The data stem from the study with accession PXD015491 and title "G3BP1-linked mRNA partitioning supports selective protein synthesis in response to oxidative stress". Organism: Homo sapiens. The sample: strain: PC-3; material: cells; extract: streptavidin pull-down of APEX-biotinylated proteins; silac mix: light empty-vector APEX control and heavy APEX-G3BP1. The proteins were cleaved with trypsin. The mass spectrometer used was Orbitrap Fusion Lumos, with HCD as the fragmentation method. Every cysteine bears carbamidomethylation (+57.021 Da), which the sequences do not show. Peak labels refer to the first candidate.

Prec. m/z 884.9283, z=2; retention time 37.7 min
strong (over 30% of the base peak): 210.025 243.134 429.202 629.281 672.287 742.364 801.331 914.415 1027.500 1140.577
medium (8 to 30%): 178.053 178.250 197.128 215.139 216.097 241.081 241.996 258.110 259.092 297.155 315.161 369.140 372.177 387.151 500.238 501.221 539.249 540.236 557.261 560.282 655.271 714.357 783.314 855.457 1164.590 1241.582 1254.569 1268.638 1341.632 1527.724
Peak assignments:
- 315.161: y2
- 429.202: y3
- 557.261: y4
- 672.287: y5
- 801.331: y6
- 914.415: y7
- 1027.500: y8
- 1140.577: y9
- 1268.638: y10
- 243.134: b2
- 372.177: b3
- 501.221: b4
- 629.281: b5
- 742.364: b6
- 539.249: y4-H2O
- 540.236: y4-NH3
- 783.314: y6-H2O
- 215.139: a2
- 241.081: internal-EE-H2O
- 258.110: internal-EQ
- 259.092: internal-EE
- 369.140: internal-EEQ-H2O
- 387.151: internal-EEQ
- 500.238: internal-EEQI
Call: LEEEQIILEDQNCK[Label:13C(6)15N(2)]
Probability correct: 0.99
Calculated monoisotopic mass: 1767.8440 Da; Bond coverage: 11 of 13; From protein: Myosin-9 (MYH9, P35579); Taxon: Homo sapiens; Measured neutral mass: 1767.842 Da; Residues whose order the peaks leave open: L1-E2, C13-K14